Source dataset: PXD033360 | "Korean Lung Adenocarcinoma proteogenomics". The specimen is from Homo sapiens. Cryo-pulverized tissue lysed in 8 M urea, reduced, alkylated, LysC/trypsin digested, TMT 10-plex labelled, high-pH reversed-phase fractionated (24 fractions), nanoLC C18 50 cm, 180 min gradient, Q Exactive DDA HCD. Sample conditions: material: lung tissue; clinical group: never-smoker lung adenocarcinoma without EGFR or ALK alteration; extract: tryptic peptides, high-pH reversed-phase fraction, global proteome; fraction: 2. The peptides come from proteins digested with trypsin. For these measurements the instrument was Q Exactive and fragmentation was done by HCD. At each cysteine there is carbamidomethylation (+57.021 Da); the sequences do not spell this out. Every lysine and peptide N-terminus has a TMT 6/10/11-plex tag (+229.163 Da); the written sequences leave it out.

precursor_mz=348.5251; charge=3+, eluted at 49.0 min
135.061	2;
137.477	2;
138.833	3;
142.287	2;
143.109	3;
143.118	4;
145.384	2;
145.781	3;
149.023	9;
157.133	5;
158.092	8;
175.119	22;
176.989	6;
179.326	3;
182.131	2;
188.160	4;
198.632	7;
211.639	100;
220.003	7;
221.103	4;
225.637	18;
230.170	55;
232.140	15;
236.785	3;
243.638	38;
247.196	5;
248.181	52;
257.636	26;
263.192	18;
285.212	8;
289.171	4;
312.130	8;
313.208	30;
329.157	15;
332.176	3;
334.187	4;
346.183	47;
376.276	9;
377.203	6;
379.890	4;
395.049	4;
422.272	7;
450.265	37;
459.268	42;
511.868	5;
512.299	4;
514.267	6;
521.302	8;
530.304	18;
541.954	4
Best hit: M(+15.99)HAINGR (confident, 99%)
Chemical formula: C40[13C]4H75N14[15N]O12S
Monoisotopic mass: 1042.5545 Da
Precursor mass error: -1.0 ppm
Protein: Ceruloplasmin (CP, P00450)
Protein positions: 958-964
Precursor neutral mass: 1042.553 Da
Order not fixed by the main ion series: none
Matched peaks: 230.170: tag ion, 346.183: y3, 459.268: y4, 450.265: b2-CH4SO, 257.636: b2++, 175.119: y1, 530.304: y5, 232.140: y2, 329.157: y3-NH3, 158.092: y1-NH3, 521.302: b3-CH4SO, 514.267: b2, 377.203: b1, 334.187: y6++